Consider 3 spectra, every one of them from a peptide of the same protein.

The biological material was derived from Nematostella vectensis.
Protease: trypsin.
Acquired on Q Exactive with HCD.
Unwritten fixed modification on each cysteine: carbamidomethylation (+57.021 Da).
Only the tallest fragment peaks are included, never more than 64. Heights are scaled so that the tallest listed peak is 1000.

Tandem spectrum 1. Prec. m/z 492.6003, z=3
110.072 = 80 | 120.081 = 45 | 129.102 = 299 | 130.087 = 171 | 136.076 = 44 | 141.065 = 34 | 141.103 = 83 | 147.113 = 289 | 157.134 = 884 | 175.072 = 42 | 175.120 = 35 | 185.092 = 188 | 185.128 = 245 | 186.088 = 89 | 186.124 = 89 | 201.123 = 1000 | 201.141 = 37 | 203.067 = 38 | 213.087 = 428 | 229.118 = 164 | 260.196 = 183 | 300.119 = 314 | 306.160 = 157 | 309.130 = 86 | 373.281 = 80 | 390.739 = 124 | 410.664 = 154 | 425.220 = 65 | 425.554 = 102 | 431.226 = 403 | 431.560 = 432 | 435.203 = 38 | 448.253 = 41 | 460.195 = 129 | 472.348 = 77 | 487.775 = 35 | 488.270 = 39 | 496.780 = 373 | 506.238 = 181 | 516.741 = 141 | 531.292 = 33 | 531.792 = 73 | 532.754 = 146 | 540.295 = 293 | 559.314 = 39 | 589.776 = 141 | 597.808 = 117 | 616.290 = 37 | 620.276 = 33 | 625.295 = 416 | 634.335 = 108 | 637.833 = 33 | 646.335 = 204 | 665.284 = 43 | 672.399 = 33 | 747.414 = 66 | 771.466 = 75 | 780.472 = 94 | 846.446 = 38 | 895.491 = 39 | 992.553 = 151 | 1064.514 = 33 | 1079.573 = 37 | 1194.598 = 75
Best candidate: ALPDSPDGNHVLLK 0.99
Peak labels:
imm. H: 110.072
y1-H2O: 129.102
y1-NH3: 130.087
y1: 147.113
a2: 157.134
b2: 185.128
y2: 260.196
int(PDS): 300.119
int(GNH): 309.130
y3: 373.281
y7++: 390.739
y12+++: 431.226
y12+++ M+1: 431.560
y8++: 448.253
y4: 472.348
y9-H2O++: 487.775
y9-NH3++: 488.270
y9++: 496.780
y10-H2O++: 531.292
y10++: 540.295
y11++: 597.808
int(PDGNHV): 620.276
y12++: 646.335
y7: 780.472
y8: 895.491
y9: 992.553
y10: 1079.573

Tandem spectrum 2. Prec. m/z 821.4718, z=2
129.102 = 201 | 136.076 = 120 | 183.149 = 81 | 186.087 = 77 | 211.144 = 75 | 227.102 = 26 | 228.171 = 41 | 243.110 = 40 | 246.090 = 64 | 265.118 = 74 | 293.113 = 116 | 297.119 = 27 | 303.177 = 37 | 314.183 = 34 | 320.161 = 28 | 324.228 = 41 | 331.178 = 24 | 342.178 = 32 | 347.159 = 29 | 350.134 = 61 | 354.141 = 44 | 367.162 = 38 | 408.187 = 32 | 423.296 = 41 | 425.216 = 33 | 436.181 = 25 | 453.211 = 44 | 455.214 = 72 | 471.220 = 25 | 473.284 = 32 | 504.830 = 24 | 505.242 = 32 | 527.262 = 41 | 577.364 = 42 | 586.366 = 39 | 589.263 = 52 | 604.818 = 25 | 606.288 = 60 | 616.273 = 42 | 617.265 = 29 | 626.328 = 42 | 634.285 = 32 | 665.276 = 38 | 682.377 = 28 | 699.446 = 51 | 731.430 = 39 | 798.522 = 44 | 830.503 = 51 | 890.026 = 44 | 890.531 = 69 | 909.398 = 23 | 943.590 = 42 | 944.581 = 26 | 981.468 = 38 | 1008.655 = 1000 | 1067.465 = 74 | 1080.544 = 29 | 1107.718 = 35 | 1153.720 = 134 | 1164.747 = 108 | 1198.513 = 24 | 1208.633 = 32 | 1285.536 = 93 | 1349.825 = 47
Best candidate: YEGQGVPIVIIAVAGR 0.99
Peak labels:
imm. Y: 136.076
int(PI-CO): 183.149
int(GQ): 186.087
int(PI): 211.144
int(GQG): 243.110
a2: 265.118
b2: 293.113
y3: 303.177
int(GQGV): 342.178
b3: 350.134
int(PIVI): 423.296
y5: 473.284
y10++: 504.830
y6: 586.366
a6: 606.288
b6-H2O: 616.273
b6: 634.285
y7: 699.446
y15-NH3++: 731.430
y8: 798.522
y10: 1008.655
y11: 1107.718
y12: 1164.747
y14: 1349.825

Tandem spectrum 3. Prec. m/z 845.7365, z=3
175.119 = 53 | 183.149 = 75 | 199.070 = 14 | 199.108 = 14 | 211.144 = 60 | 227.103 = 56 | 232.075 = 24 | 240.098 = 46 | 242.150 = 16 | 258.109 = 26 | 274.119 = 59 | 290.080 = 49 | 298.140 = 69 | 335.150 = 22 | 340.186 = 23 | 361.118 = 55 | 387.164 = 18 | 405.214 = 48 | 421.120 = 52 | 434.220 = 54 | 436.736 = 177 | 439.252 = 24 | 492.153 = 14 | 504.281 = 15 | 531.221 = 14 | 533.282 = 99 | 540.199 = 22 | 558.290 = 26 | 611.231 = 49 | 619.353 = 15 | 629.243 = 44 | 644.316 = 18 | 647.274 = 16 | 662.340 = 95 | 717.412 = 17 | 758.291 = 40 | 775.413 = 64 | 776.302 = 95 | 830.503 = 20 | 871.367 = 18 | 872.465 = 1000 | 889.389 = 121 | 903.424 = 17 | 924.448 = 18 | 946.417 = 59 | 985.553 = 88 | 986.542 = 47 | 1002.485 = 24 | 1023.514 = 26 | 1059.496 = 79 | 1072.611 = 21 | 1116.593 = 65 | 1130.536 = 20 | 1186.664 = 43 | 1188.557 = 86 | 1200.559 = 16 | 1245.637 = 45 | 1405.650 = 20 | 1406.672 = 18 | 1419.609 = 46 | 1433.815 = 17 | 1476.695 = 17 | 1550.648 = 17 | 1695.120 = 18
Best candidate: ESDPEAFIGIACEMIPLEVVCR 0.99
Peak labels:
y1: 175.119
int(IP-CO): 183.149
b2-H2O: 199.070
int(PE-CO): 199.108
int(IP): 211.144
int(PE): 227.103
int(AC): 232.075
int(GIA): 242.150
int(CE): 290.080
int(PEA): 298.140
y2: 335.150
int(PLE): 340.186
int(ACE): 361.118
int(CEM): 421.120
y3: 434.220
y7++: 436.736
int(PLEV): 439.252
y4: 533.282
b5-H2O: 540.199
int(PEAFI): 558.290
b6-H2O: 611.231
b6: 629.243
y5-H2O: 644.316
y5: 662.340
b7-H2O: 758.291
y6: 775.413
b7: 776.302
b8-H2O: 871.367
y7: 872.465
b8: 889.389
b9: 946.417
y8: 985.553
b10: 1059.496
y9: 1116.593
b11: 1130.536
y10: 1245.637
y11: 1405.650
b13: 1419.609
y12: 1476.695
b14: 1550.648

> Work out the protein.
PurE domain-containing protein (NEMVEDRAFT_v1g142804, A7T273).

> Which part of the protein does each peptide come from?
ALPDSPDGNHVLLK (17-30), ESDPEAFIGIACEMIPLEVVCR (78-99), YEGQGVPIVIIAVAGR (313-328).

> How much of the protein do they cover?
52/421 residues (12%).